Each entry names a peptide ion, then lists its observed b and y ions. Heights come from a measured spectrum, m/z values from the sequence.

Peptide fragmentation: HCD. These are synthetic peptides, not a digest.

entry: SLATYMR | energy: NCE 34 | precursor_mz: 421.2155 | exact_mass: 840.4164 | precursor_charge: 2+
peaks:
175.119:100.00 = y1
201.123:15.26 = b2
272.160:0.90 = b3
306.159:3.77 = y2
469.223:8.28 = y3
570.270:17.37 = y4
641.308:54.64 = y5
754.392:0.83 = y6

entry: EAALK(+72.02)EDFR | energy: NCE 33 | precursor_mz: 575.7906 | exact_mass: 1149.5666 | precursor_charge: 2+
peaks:
175.119:100.00 = y1
201.087:27.05 = b2
272.124:14.77 = b3
322.187:83.20 = y2
383.690:11.55 = y5++
437.214:14.44 = y3
440.232:6.26 = y6++
566.257:83.94 = y4
766.373:97.02 = y5
879.457:37.26 = y6
950.494:32.03 = y7
976.462:6.54 = b8

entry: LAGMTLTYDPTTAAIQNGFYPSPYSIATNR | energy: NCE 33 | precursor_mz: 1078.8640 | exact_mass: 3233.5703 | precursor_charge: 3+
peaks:
175.119:7.18 = y1
185.128:5.05 = b2
242.150:10.72 = b3
289.162:1.78 = y2
373.190:2.44 = b4
390.210:5.34 = y3
461.243:21.48 = y8++
461.247:21.48 = y4
474.238:3.92 = b5
553.285:1.78 = y10++
574.331:2.96 = y5
587.322:3.64 = b6
634.817:2.00 = y11++
661.363:9.05 = y6
688.370:1.53 = b7
824.426:3.45 = y7
851.433:0.87 = b8
921.479:18.70 = y8
966.460:9.14 = b9
1008.511:8.84 = y9
1105.564:100.00 = y10
1268.627:30.10 = y11
1336.645:1.49 = b13
1407.682:4.07 = b14
1415.695:7.77 = y12
1472.717:8.18 = y13
1586.760:9.30 = y14
1714.818:2.64 = y15

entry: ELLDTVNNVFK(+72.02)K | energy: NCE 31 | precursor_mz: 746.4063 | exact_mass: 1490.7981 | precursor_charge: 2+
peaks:
147.113:47.53 = y1
243.134:100.00 = b2
347.229:61.33 = y2
356.218:7.32 = b3
471.245:9.14 = b4
494.297:69.43 = y3
568.801:2.20 = y9++
572.293:12.88 = b5
593.366:9.42 = y4
625.343:2.33 = y10++
673.354:0.71 = b11++
707.409:25.39 = y5
821.452:81.10 = y6
899.447:1.70 = b8
920.520:39.65 = y7
998.515:0.20 = b9
1021.568:40.33 = y8
1136.595:54.69 = y9
1145.584:0.83 = b10
1249.679:41.99 = y10

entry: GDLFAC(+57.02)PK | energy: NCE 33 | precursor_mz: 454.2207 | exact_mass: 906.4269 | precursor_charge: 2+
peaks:
147.113:16.96 = y1
173.056:11.93 = b2
244.166:100.00 = y2
286.140:11.21 = b3
311.655:1.56 = y5++
368.197:2.47 = y6++
404.196:33.11 = y3
475.233:72.46 = y4
622.302:81.79 = y5
735.386:11.91 = y6

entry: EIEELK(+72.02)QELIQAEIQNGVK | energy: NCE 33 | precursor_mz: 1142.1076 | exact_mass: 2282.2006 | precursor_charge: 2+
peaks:
147.113:9.79 = y1
243.134:41.82 = b2
246.181:3.46 = y2
303.203:19.87 = y3
372.177:63.96 = b3
417.246:52.29 = y4
501.219:69.73 = b4
545.304:59.57 = y5
614.303:22.45 = b5
649.348:3.15 = b10++
658.388:59.28 = y6
787.431:47.05 = y7
814.419:22.57 = b6
858.468:83.74 = y8
942.478:16.96 = b7
986.527:100.00 = y9
1071.520:23.57 = b8
1099.611:83.40 = y10
1184.604:11.42 = b9
1212.695:69.73 = y11
1341.737:66.31 = y12
1469.796:64.11 = y13
1669.912:34.79 = y14
1782.996:8.19 = y15

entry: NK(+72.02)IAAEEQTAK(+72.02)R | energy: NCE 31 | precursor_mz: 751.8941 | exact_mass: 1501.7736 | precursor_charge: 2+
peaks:
175.119:100.00 = y1
315.166:80.76 = b2
375.235:4.73 = y2
428.250:19.57 = b3
446.272:0.23 = y3
499.287:5.20 = b4
570.325:2.93 = b5
675.378:9.17 = y5
699.367:0.26 = b6
804.421:10.32 = y6
933.464:11.19 = y7
1004.501:17.85 = y8
1057.516:2.15 = b9
1075.538:53.86 = y9
1188.622:20.89 = y10